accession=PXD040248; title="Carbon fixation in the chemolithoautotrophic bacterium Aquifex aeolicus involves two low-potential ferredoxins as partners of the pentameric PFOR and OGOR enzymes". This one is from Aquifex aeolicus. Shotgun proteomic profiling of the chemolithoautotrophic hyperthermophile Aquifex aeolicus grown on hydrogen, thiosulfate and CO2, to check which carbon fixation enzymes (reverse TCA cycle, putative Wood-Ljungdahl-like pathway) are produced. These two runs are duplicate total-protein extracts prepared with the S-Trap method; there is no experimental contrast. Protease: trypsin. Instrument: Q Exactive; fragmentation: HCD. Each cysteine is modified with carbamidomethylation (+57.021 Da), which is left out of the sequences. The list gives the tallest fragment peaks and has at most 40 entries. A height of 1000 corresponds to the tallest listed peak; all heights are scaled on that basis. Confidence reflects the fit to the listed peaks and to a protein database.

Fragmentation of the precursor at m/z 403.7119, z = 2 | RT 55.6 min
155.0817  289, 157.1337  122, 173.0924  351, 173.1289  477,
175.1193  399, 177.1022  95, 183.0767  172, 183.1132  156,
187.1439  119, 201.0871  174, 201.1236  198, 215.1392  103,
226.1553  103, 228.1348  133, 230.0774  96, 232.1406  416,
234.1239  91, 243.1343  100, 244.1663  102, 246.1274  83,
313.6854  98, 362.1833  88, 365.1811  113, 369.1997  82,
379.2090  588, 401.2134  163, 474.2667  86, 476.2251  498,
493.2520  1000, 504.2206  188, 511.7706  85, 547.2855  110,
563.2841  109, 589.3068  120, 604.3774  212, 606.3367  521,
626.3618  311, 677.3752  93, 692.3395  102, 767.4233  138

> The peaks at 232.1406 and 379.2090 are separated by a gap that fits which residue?
Peak-to-peak difference 147.0684; matches phenylalanine (F), residue mass 147.0684.

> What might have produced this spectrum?
EALNFGR
P(correct): 0.99
Also possible: none

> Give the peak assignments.
y1 = 175.1193 | y2 = 232.1406 | y3 = 379.2090 | y4 = 493.2520 | y5 = 606.3367 | y6 = 677.3752 | b2 = 201.0871 | y3-NH3 = 362.1833 | y4-NH3 = 476.2251 | y5-NH3 = 589.3068 | b2-H2O = 183.0767 | a2 = 173.0924 | internal-LN = 228.1348

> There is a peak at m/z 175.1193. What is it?
Identity of m/z 175.1193: y1 - the last residue (R), charge 1+.

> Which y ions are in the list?
y1, y2, y3, y4, y5 and y6.

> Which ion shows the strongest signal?
At m/z 493.2520 the ion is y4, which denotes the last 4 residues (NFGR), charge 1+.